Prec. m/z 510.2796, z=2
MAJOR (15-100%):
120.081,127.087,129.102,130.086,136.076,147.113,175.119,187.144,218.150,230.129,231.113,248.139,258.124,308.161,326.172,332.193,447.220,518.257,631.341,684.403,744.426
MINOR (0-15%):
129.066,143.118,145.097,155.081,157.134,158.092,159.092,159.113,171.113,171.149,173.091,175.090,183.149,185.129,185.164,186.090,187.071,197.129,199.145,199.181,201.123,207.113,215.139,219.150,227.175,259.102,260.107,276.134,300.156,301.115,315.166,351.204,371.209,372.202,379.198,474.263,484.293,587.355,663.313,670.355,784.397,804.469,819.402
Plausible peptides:
* QFLQTPSAK (0.98)
Formula: C46H74N12O14 | Bond coverage: 4 of 8 | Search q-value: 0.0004 | Precursor neutral mass: 1018.545 Da | Order not shown by the fragments: Q1-F2, Q4-S7
Assigned peaks:
imm F 120.081
y1-H2O 129.102
y1-NH3 130.086
y1 147.113
y2-NH3 201.123
y2 218.150
a2 248.139
b2-H2O 258.124
b2 276.134
b3-H2O 371.209
y6 631.341
y7 744.426
b7-H2O 784.397

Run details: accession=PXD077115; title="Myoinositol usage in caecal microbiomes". Biological source: Gallus gallus. Culture cell pellets washed in PBS, lysed in SDS buffer, SDS-PAGE with in-gel trypsin digestion, C18 stage-tip cleanup; label-free LC-MS/MS on Orbitrap; protein-SIP analysis with Sipros4. Sample details: material: enrichment culture cell pellet from caecal digesta; treatment: 13C-labelled myo-inositol, 1 mM; dose: 1 mM; time: 8 hour incubation; medium: anaerobic minimal medium, 39 °C. Proteins were digested with trypsin. Note that the data were acquired on Q Exactive HF with HCD fragmentation.